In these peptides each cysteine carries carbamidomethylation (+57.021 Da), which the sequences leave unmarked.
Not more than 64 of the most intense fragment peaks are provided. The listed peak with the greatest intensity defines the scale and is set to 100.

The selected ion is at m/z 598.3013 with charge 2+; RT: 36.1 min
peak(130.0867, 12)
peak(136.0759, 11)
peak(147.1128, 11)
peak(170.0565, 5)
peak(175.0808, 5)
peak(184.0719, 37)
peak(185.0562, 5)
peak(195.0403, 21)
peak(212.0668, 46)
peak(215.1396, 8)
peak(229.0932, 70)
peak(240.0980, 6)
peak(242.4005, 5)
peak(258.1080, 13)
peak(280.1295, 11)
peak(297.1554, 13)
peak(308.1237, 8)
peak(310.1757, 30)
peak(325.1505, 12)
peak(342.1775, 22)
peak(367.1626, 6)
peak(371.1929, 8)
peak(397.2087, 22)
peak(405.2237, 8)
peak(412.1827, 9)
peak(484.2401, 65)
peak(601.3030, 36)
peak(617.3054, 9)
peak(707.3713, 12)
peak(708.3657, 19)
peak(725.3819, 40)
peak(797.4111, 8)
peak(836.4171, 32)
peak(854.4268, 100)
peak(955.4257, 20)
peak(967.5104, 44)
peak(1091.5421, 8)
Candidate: NNIEQISSYK - 99%
Molecular formula: C51H82N14O19 | Calculated mass: 1194.5881 Da | Error: -0.0 ppm | Intensity explained: 70% | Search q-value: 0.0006 | Species: Homo sapiens | Measured neutral mass: 1194.588 Da | Order taken from the database: Q5-I6
Fragment assignments: 147.1128 y1; 310.1757 y2; 397.2087 y3; 484.2401 y4; 725.3819 y6; 854.4268 y7; 967.5104 y8; 229.0932 b2; 342.1775 b3; 130.0867 y1-17; 707.3713 y6-18; 836.4171 y7-18; 212.0668 b2-17; 325.1505 b3-17; 240.0980 internal EQ-18; 258.1080 internal EQ; 371.1929 internal IEQ; 136.0759 Imm-Y

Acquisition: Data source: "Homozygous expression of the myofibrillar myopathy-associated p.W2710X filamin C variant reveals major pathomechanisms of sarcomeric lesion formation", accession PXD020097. Taxonomy: Mus musculus. Cleaved with trypsin. Spectra from Q Exactive.